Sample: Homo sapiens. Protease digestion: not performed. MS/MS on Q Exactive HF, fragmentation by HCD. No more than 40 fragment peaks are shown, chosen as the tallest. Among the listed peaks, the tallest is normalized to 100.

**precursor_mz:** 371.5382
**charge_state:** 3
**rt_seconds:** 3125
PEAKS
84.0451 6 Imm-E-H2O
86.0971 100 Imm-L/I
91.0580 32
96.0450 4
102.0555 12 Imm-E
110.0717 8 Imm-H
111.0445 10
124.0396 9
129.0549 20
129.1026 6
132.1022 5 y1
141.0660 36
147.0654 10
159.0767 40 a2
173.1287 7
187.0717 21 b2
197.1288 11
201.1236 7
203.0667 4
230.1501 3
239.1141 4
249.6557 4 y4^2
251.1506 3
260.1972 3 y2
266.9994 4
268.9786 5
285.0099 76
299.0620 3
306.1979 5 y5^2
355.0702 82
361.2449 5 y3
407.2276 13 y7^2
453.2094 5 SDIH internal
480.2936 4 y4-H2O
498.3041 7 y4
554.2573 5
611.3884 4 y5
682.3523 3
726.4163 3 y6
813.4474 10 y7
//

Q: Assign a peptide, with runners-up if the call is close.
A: GEISDIHTKL
Assignment confidence: almost certain

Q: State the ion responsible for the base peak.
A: The ion Imm-L/I accounts for m/z 86.0971: the immonium ion of leucine or isoleucine.